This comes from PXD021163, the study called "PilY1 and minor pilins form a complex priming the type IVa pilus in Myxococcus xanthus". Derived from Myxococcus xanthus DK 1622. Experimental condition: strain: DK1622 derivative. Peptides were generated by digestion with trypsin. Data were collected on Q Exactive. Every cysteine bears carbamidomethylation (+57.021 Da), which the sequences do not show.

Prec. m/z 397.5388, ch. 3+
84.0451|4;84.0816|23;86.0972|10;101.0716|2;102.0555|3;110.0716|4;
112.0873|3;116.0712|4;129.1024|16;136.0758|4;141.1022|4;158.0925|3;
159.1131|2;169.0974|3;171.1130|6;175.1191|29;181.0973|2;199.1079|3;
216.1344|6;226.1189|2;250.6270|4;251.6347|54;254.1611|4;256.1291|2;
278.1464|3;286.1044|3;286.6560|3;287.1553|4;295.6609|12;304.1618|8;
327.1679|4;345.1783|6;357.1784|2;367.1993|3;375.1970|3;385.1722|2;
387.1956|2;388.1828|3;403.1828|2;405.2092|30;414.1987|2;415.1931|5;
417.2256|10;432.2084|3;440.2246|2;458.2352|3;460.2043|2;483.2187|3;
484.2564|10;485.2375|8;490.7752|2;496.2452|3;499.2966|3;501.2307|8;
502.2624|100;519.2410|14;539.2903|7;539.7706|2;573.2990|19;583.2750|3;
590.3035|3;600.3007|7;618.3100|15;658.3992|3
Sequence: SKESSVAPTER
Match confidence: almost certain
Formula: C48H83N15O20
Mass error: +0.6 ppm
Backbone bonds with an ion: 9 of 10
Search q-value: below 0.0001
Protein match: Type VI secretion system-associated protein (MXAN_4807, Q1D305)
Position in protein: 2-12
Taxon: Myxococcus xanthus
Observed mass: 1189.595 Da
Residues whose order the peaks leave open: S1-K2
Assignments: y1 (175.1191) | y2 (304.1618) | y3 (405.2092) | y4 (502.2624) | y4^2+ (251.6347) | y5 (573.2990) | y5^2+ (287.1553) | b2 (216.1344) | b3 (345.1783) | b4 (432.2084) | b5 (519.2410) | b6 (618.3100) | y1-NH3 (158.0925) | y3-H2O (387.1956) | y3-NH3 (388.1828) | y4-H2O (484.2564) | y4-NH3 (485.2375) | y5-H2O^2+ (278.1464) | b2-NH3 (199.1079) | b3-H2O (327.1679) | b4-H2O (414.1987) | b5-H2O (501.2307) | b6-H2O (600.3007) | int(AP-CO) (141.1022) | int(AP) (169.0974) | int(VA) (171.1130) | int(ESSV) (403.1828) | E-H2O immonium (84.0451) | K-NH3 immonium (84.0816) | E immonium (102.0555) | R-NH3 immonium (112.0873)